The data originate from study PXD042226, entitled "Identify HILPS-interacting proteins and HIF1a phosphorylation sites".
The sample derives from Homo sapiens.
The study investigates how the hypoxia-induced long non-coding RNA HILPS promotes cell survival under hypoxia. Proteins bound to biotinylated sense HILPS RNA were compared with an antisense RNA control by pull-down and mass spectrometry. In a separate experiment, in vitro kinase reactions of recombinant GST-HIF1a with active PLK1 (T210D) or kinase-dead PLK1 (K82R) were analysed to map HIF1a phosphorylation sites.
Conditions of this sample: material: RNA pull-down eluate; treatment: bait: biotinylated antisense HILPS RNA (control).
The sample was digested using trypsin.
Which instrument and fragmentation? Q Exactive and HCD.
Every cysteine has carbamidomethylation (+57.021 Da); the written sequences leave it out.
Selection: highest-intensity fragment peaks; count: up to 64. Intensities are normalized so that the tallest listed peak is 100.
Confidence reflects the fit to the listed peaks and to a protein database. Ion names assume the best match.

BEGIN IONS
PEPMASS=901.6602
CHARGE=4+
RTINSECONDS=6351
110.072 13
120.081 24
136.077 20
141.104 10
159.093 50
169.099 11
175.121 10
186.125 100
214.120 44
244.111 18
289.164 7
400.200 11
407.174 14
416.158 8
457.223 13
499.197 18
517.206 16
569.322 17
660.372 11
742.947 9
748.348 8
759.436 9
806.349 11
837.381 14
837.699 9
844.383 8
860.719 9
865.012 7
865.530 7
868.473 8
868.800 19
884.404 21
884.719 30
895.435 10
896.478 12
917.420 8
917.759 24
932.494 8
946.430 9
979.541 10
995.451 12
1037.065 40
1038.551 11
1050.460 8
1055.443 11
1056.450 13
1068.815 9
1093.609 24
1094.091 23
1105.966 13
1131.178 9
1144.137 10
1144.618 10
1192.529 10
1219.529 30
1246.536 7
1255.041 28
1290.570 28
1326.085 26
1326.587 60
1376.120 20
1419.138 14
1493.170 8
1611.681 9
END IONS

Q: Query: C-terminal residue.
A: The residue is arginine (R).

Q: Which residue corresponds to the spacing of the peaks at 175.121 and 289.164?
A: Difference 114.043, in line with asparagine (N) (residue mass 114.043).

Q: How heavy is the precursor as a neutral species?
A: Using (m/z − 1.00728) × 4, the mass is 3602.612 Da.

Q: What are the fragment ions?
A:
y1: 175.12
y2: 289.16
y6: 748.35
y8: 1055.44
y13: 1611.68
y13^2: 806.35
y18^2: 1105.97
y21^2: 1219.53
y22^2: 1255.04
y23^2: 1290.57
y23^3: 860.72
y24^2: 1326.09
y24^3: 884.40
y25^3: 917.42
y26^2: 1419.14
y26^3: 946.43
y27^3: 995.45
y29^3: 1068.82
b2: 214.12
b3: 400.20
b4: 457.22
y22-17^2: 1246.54
b17-17^2: 895.44
a2: 186.13
internal-WG: 244.11
internal-WGY: 407.17
imm H: 110.07
imm F: 120.08
imm Y: 136.08
imm W: 159.09
y25^3 M+1: 917.76
y8 M+1: 1056.45
y24^2 M+1: 1326.59

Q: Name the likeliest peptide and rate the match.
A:
  NVWGYFSVAAAGGLHEFADSQFGHCFSWGENR 99%

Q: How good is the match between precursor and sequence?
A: The calculated m/z equals 901.6535; accordingly, the error equals +7.4 ppm.

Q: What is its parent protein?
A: Acetyl-CoA carboxylase 1 (ACACA, Q13085), residues 536 to 567.